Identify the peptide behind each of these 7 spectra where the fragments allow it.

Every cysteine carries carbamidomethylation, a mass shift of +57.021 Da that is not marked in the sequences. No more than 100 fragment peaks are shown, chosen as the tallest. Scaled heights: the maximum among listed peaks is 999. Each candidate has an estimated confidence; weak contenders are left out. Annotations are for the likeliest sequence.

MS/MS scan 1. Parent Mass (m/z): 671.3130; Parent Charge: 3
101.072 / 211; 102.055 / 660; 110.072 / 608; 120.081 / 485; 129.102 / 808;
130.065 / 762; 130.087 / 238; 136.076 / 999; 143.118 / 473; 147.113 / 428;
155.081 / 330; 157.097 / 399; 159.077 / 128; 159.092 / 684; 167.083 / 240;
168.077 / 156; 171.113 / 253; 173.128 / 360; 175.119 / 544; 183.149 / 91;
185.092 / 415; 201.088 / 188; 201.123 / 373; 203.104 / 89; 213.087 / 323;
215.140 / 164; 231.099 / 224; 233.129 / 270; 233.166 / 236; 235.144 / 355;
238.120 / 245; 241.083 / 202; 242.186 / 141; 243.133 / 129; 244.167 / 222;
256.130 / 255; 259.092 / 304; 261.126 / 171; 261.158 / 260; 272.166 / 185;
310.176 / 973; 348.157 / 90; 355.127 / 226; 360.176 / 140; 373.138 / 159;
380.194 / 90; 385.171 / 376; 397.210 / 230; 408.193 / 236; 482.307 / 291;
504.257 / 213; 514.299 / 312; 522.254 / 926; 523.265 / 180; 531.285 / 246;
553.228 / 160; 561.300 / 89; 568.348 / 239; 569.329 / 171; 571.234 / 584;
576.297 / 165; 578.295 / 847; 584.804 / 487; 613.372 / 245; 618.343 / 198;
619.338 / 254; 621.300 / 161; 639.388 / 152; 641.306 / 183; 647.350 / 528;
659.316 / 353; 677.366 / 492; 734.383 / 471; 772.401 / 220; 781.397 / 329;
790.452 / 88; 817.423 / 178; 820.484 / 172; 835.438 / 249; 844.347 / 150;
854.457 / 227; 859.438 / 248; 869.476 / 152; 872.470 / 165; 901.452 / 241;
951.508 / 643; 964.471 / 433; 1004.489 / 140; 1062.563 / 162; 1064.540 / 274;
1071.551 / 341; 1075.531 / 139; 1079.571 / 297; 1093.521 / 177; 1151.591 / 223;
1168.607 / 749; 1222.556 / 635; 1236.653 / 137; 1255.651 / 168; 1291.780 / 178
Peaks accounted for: 147.11 is y1; 310.18 is y2; 522.25 is y4; 659.32 is y5; 772.40 is y6; 901.45 is y7; 1071.55 is y9; 1168.61 is y10; 584.80 is y10++; 185.09 is b2; 256.13 is b3; 385.17 is b4; 571.23 is b6; 844.35 is b8; 129.10 is y1-H2O; 130.09 is y1-NH3; 641.31 is y5-H2O; 576.30 is y10-NH3++; 167.08 is b2-H2O; 238.12 is b3-H2O; 553.23 is b6-H2O; 157.10 is a2; 380.19 is int ELH; 397.21 is int PGLE; 647.35 is int PGLELH; 102.06 is Imm-E; 110.07 is Imm-H; 136.08 is Imm-Y; 159.09 is Imm-W
Candidates:
1. PSAEADWSPGLELHPDYK (confidence 90%)
Elemental formula: C91H130N22O30
Theoretical neutral mass: 2010.9323 Da
Intensity explained: 41%
Cleavages seen: 12 of 17
Source protein: Deoxynucleoside triphosphate triphosphohydrolase SAMHD1 (SAMHD1, Q9Y3Z3)
Position in protein: 26-43
Taxon: Homo sapiens
Measured neutral mass: 2010.917 Da
Order not fixed by the main ion series: P1-S2, A5-D6, W7-S8, G10-L11, P15-D16

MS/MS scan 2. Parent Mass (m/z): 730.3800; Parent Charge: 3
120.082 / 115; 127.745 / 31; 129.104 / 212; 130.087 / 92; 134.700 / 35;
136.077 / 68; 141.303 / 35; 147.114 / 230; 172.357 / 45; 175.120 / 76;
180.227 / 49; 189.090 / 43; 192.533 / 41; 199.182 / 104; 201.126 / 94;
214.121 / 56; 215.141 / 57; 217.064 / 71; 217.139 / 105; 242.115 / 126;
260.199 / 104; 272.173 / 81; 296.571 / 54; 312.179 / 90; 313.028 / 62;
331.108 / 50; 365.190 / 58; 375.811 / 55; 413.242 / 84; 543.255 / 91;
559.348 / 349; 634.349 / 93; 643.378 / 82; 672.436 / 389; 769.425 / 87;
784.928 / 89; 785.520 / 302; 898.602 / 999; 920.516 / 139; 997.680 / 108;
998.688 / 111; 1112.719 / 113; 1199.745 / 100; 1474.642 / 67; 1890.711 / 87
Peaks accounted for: 147.11 is y1; 260.20 is y2; 559.35 is y5; 672.44 is y6; 785.52 is y7; 898.60 is y8; 997.68 is y9; 1112.72 is y10; 1199.75 is y11; 129.10 is y1-H2O; 130.09 is y1-NH3; 189.09 is int TS; 201.13 is int VT; 413.24 is int IIGE; 998.69 is y9 iso1
Candidates:
1. QDDVTGDGTTSN[Deamidated]VLIIGELLK (confidence 80%)
2. Q[Deamidated]DDVTGDGTTSNVLIIGELLK (confidence 10%)
Source protein: T-complex protein 1 subunit zeta-2 (CCT6B, Q92526)
Position in protein: 84-104
Taxon: Homo sapiens
Measured neutral mass: 2188.118 Da

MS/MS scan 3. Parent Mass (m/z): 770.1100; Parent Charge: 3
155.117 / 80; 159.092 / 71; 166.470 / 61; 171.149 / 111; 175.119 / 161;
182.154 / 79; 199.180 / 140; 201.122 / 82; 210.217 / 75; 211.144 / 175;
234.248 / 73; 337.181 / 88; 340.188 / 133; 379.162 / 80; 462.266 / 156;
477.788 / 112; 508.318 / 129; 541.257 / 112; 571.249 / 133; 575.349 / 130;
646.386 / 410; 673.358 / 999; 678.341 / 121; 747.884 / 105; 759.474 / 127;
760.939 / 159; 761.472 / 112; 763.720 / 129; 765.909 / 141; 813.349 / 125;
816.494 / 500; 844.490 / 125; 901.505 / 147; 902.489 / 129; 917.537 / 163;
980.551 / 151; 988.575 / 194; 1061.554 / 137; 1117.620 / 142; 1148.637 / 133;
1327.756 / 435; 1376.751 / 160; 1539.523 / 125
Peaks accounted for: 175.12 is y1; 462.27 is y4; 575.35 is y5; 646.39 is y6; 759.47 is y7; 816.49 is y8; 917.54 is y9; 988.58 is y10; 1117.62 is y11; 1327.76 is y13; 760.94 is y15-NH3++; 340.19 is int PLE
Candidates:
1. [Acetyl]-KITGTMPPLPLEATGLALSSLR (confidence 90%)
Elemental formula: C103H178N26O31S
Theoretical neutral mass: 2307.2872 Da
Intensity explained: 38%
Cleavages seen: 10 of 21
Source protein: Monocyte differentiation antigen CD14 (CD14, P08571)
Position in protein: 127-148
Taxon: Homo sapiens
Measured neutral mass: 2307.308 Da
Order not fixed by the main ion series: K1-L9, P10-L11, S19-L21

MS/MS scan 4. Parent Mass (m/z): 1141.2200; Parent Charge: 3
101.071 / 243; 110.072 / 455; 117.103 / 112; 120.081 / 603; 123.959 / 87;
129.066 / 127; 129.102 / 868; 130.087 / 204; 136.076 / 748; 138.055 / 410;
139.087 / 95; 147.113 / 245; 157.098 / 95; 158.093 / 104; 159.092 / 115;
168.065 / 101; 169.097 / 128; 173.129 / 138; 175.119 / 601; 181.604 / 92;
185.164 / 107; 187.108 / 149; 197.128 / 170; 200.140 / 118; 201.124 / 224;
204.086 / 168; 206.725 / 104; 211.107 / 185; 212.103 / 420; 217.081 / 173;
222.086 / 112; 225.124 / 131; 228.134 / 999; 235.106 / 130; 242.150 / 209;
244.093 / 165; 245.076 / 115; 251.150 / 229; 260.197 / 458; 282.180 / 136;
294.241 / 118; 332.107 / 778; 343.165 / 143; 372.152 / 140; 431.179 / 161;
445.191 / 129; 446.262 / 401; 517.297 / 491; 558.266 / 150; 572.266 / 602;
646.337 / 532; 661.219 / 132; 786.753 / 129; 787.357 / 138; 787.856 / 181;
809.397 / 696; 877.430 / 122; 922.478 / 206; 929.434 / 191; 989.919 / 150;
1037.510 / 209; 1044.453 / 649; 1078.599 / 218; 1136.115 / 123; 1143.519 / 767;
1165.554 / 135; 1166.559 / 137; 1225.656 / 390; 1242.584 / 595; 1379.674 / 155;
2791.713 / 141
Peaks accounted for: 147.11 is y1; 260.20 is y2; 446.26 is y4; 517.30 is y5; 646.34 is y6; 809.40 is y7; 922.48 is y8; 1037.51 is y9; 1165.55 is y10; 1379.67 is y12; 242.15 is b2; 929.43 is b8; 1044.45 is b9; 1143.52 is b10; 572.27 is b10++; 1242.58 is b11; 787.36 is b14++; 129.10 is y1-H2O; 130.09 is y1-NH3; 225.12 is b2-NH3; 129.07 is int AG; 169.10 is int VS-H2O; 187.11 is int VS; 200.14 is int VQ-CO; 217.08 is int SE; 228.13 is int VQ; 244.09 is int QD; 245.08 is int ED; 332.11 is int SED; 372.15 is int QQD; 431.18 is int VSED; 445.19 is int SEDL; 101.07 is Imm-Q; 136.08 is Imm-Y; 787.86 is b14++ iso1; 1166.56 is y10 iso1
Candidates:
1. LQGTREEDDVVSEDLVQQDVQDLYEAGELK selected as M+1 (confidence 90%)
Elemental formula: C144H230N38O58
Theoretical neutral mass: 3419.6216 Da
Intensity explained: 65%
Cleavages seen: 16 of 29
Source protein: Annexin A6 (ANXA6, P08133)
Position in protein: 162-191
Taxon: Homo sapiens
Measured neutral mass: 3420.638 Da (M+1 peak)
Order not fixed by the main ion series: L1-Q2, G3-D8, S12-D14, L15-Q18, D19-V20, G27-E28

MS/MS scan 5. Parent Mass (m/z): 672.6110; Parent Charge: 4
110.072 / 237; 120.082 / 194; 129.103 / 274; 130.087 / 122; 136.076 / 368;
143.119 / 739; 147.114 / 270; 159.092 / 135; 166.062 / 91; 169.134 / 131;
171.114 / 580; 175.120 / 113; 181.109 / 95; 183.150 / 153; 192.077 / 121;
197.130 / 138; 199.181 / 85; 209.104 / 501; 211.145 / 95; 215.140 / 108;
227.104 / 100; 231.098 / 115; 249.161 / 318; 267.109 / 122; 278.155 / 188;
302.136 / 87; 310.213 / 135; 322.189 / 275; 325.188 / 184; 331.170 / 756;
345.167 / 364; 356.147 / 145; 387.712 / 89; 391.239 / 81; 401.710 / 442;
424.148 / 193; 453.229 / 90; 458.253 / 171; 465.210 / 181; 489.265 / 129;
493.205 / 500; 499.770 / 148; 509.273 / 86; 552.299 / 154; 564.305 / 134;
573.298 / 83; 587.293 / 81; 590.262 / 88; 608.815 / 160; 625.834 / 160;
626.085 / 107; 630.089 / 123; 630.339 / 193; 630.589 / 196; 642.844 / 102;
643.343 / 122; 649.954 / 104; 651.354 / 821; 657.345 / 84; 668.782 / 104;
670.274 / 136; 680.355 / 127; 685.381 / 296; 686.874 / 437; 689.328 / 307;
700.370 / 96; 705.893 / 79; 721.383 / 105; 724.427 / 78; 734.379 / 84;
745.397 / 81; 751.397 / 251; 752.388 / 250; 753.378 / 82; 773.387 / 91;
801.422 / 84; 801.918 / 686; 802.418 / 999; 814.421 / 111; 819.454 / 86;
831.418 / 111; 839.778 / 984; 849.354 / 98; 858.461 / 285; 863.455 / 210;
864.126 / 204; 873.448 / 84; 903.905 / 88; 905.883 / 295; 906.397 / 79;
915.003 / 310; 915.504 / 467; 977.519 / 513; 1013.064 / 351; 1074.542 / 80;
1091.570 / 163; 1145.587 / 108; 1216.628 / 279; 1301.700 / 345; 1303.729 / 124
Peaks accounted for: 278.16 is y2; 1301.70 is y11; 651.35 is y11++; 686.87 is y12++; 458.25 is y12+++; 751.40 is y13++; 801.92 is y14++; 858.46 is y15++; 915.00 is y16++; 1013.06 is y18++; 839.78 is y22+++; 630.09 is y22++++; 863.46 is y23+++; 171.11 is b2; 642.84 is y11-NH3++; 143.12 is a2; 302.14 is int TEA; 310.21 is int PVL; 325.19 is int LNP; 356.15 is int PEE; 493.21 is int PEEH; 590.26 is int PEEHP; 689.33 is int PEEHPV; 110.07 is Imm-H; 630.34 is y22++++ iso1; 630.59 is y22++++ iso2; 643.34 is y11-NH3++ iso1; 802.42 is y14++ iso1; 915.50 is y16++ iso1
Candidates:
1. VAPEEHPVLLTEATLNPKANREKM (confidence 90%)
Elemental formula: C117H195N33O37S
Theoretical neutral mass: 2686.4112 Da
Intensity explained: 47%
Cleavages seen: 10 of 23
Source protein: POTE ankyrin domain family member F (POTEF, A5A3E0)
Position in protein: 796-819
Taxon: Homo sapiens
Measured neutral mass: 2686.415 Da
Order not fixed by the main ion series: P3-H6, P7-V8, T14-E22, K23-M24

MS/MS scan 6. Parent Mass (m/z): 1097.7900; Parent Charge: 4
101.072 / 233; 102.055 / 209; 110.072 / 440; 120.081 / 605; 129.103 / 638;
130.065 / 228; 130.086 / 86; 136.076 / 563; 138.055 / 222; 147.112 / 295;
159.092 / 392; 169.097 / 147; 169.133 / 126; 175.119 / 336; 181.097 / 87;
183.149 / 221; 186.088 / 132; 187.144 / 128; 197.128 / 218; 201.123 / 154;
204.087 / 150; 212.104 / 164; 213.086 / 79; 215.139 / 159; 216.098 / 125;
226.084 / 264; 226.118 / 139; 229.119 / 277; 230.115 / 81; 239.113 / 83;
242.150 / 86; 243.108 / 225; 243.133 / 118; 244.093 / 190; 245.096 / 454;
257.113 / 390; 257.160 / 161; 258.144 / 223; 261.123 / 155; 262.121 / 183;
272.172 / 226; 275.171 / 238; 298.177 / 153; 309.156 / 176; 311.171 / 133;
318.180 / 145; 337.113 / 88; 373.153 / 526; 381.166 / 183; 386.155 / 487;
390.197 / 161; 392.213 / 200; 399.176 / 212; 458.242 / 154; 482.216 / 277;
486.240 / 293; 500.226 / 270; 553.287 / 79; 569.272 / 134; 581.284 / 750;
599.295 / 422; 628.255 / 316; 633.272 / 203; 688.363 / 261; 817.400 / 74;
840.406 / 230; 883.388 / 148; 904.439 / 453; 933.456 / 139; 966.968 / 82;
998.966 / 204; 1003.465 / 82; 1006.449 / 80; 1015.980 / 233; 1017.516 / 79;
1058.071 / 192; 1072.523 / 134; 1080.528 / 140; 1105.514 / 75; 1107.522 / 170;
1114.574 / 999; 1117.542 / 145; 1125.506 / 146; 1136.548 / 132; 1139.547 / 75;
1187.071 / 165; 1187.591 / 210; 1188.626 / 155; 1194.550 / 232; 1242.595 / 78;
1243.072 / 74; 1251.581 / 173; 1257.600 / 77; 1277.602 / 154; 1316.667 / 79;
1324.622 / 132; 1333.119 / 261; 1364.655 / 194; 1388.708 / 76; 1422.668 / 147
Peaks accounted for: 147.11 is y1; 392.21 is y4; 933.46 is y9; 1107.52 is y11; 1194.55 is y12; 1422.67 is y14; 1015.98 is y19++; 1072.52 is y20++; 1136.55 is y21++; 1187.07 is y22++; 1251.58 is y23++; 1333.12 is y24++; 129.10 is y1-H2O; 130.09 is y1-NH3; 201.12 is y2-NH3; 1003.47 is y10-NH3; 1242.60 is y23-H2O++; 1243.07 is y23-NH3++; 1324.62 is y24-NH3++; 581.28 is b5-NH3; 101.07 is Imm-Q; 102.06 is Imm-E; 110.07 is Imm-H; 136.08 is Imm-Y
Candidates:
1. [Carbamyl]-EQLIAKNRKDIENQYETQITQIEHEVSSSGQEVQSSAK (confidence 90%)
Elemental formula: C183H299N55O70
Theoretical neutral mass: 4387.1528 Da
Intensity explained: 27%
Cleavages seen: 12 of 37
Source protein: Keratin, type I cytoskeletal 9 (KRT9, P35527)
Position in protein: 331-368
Taxon: Homo sapiens
Measured neutral mass: 4387.131 Da
Order not fixed by the main ion series: E1-Q14, T20-H24, E25-V26, G30-Q34, S35-A37

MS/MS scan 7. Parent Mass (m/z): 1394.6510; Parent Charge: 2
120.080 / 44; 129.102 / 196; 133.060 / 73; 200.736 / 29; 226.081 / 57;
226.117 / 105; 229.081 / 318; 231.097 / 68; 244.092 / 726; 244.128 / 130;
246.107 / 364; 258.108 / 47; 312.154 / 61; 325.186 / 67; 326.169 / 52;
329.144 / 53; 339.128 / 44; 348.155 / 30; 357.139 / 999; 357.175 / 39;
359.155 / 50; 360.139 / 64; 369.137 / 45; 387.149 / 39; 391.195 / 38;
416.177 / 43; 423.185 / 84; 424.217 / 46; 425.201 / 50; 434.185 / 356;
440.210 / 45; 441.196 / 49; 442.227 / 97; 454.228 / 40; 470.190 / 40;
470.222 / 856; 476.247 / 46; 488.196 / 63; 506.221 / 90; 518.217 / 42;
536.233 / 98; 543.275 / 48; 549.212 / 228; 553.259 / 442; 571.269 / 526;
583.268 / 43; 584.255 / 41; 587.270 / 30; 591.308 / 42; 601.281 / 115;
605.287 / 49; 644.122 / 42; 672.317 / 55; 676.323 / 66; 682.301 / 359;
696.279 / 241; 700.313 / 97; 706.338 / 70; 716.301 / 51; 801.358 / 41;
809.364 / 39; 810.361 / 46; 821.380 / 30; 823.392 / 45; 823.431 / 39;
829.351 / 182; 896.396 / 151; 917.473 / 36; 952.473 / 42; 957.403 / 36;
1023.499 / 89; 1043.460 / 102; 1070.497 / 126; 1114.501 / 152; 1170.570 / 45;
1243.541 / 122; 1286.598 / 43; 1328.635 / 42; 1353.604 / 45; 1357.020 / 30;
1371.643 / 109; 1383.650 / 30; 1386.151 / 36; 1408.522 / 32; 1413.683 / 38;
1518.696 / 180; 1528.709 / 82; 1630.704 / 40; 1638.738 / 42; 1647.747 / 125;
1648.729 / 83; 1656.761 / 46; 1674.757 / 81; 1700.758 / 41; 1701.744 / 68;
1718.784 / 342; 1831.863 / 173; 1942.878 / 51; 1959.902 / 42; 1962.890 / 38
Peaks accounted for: 434.19 is y4; 549.21 is y5; 696.28 is y6; 809.36 is y7; 896.40 is y8; 1043.46 is y9; 1114.50 is y10; 1243.54 is y11; 1371.64 is y12; 1518.70 is y13; 1647.75 is y14; 1718.78 is y15; 1831.86 is y16; 1959.90 is y17; 229.08 is b2; 357.14 is b3; 470.22 is b4; 571.27 is b5; 700.31 is b6; 829.35 is b7; 957.40 is b8; 1070.50 is b9; 1674.76 is b14; 416.18 is y4-H2O; 1630.70 is y14-NH3; 1700.76 is y15-H2O; 1701.74 is y15-NH3; 1942.88 is y17-NH3; 339.13 is b3-H2O; 553.26 is b5-H2O; 682.30 is b6-H2O; 1528.71 is b13-NH3; 1656.76 is b14-H2O; 1962.89 is b17-NH3; 329.14 is a3; 442.23 is a4; 543.28 is a5; 672.32 is a6; 801.36 is a7; 231.10 is int TE; 244.09 is int DQ; 244.13 is int DK; 258.11 is int EQ; 348.16 is int AEF; 357.18 is int DQL; 359.16 is int DKD; 360.14 is int TEE; 369.14 is int EEQ-H2O; 387.15 is int EEQ; 391.20 is int FDK; 476.25 is int AEFK; 488.20 is int TEEQ; 506.22 is int FDKD; 120.08 is Imm-F
Candidates:
1. [Acetyl]-ADQLTEEQIAEFKEAFSLFDKDGD (confidence 99%)
Elemental formula: C123H182N28O46
Theoretical neutral mass: 2787.2763 Da
Intensity explained: 75%
Cleavages seen: 19 of 23
Measured neutral mass: 2787.287 Da
Order not fixed by the main ion series: A1-D2, K21-D24

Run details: The analysed material came from Homo sapiens. Fragmentation mode: HCD.